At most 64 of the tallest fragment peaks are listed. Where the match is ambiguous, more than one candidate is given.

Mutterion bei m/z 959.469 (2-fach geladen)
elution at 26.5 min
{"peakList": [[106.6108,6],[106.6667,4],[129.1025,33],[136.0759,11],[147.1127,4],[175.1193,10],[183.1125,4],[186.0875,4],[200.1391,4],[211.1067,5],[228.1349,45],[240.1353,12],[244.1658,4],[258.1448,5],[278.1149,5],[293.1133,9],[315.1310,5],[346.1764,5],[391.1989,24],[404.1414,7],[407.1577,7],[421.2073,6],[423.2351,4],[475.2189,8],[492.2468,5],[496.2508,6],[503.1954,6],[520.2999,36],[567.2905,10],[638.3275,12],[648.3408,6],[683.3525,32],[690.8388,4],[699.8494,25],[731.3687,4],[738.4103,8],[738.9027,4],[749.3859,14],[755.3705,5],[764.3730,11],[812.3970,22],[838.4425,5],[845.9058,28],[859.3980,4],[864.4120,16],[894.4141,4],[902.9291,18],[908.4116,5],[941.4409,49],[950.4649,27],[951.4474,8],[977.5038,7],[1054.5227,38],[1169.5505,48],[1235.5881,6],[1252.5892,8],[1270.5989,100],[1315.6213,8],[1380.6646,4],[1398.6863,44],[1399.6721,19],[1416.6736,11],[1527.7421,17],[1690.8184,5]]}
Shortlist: {"LNYEKTDIEEYPTFR": 0.99}
Chemical formula: C87H128N20O29; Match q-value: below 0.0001; Source protein: O-phospho-L-seryl-tRNA:Cys-tRNA synthase (MMP1240, Q6LXV6); Location: 123-137; Taxon: Methanococcus maripaludis; Observed mass: 1916.923 Da
Fragment assignments:
* 175.1193 = y1
* 423.2351 = y3
* 683.3525 = y5
* 812.3970 = y6
* 941.4409 = y7
* 1054.5227 = y8
* 1169.5505 = y9
* 1270.5989 = y10
* 1398.6863 = y11
* 699.8494 = y11++
* 1527.7421 = y12
* 764.3730 = y12++
* 1690.8184 = y13
* 845.9058 = y13++
* 902.9291 = y14++
* 228.1349 = b2
* 391.1989 = b3
* 648.3408 = b5
* 749.3859 = b6
* 864.4120 = b7
* 977.5038 = b8
* 1235.5881 = b10
* 1252.5892 = y10-H2O
* 690.8388 = y11-H2O++
* 755.3705 = y12-H2O++
* 894.4141 = y14-NH3++
* 211.1067 = b2-NH3
* 731.3687 = b6-H2O
* 200.1391 = a2
* 950.4649 = precursor-H2O++
* 240.1353 = internal-EK-H2O
* 258.1448 = internal-EK
* 278.1149 = internal-NY
* 293.1133 = internal-YE
* 346.1764 = internal-PTF
* 407.1577 = internal-NYE
* 421.2073 = internal-YEK
* 136.0759 = immonium Y

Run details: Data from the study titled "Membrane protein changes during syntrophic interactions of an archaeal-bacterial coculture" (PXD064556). Species listed for the study: Nitratidesulfovibrio vulgaris str. Hildenborough and Methanococcus maripaludis S2. Recorded for this sample: treatment: monoculture; material: whole cells; medium: CCMA medium, anaerobic, 37 °C; time: stationary phase. Protease for the digest: trypsin. These are HCD spectra acquired on Orbitrap Exploris 480.